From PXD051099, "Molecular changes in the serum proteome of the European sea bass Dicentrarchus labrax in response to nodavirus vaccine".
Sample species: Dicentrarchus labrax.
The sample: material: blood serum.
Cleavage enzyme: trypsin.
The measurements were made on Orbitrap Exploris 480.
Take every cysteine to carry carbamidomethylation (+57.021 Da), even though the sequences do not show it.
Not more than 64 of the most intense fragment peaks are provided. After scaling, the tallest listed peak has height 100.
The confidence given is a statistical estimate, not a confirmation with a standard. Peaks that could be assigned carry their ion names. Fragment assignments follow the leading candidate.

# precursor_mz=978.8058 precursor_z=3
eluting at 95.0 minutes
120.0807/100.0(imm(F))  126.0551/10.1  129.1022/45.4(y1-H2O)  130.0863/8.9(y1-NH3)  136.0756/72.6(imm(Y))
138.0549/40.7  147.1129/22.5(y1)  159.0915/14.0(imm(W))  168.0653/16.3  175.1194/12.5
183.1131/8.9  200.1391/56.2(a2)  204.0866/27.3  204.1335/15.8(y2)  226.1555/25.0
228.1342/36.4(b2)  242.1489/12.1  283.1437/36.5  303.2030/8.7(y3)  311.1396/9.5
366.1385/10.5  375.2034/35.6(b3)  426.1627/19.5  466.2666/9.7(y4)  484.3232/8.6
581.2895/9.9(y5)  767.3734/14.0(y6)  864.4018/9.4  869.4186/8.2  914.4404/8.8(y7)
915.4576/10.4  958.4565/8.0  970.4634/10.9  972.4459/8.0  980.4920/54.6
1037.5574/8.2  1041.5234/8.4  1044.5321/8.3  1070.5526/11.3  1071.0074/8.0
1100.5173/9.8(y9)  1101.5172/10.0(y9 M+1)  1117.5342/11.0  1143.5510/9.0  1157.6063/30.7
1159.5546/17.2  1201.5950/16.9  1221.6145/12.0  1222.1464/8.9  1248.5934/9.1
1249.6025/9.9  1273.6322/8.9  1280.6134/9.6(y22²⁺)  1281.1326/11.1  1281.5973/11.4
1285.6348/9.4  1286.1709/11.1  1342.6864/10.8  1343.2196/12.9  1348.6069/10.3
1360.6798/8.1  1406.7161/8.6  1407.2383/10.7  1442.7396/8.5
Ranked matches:
  NLFYADAPKPQLEVM[Oxidation]TDAFWDYVGK - 0.90
Modifications: oxidation on M15
Chemical formula: C137H196N30O40S
Theoretical neutral mass: 2933.3946 Da
Intensity explained: 43%
Bond coverage: 10 of 24
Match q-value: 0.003
Protein: Apolipoprotein A-IV (A0A8C4DD04)
Neutral mass: 2933.396 Da
Order not fixed by the main ion series: N1-L2, Y4-T16, D17-A18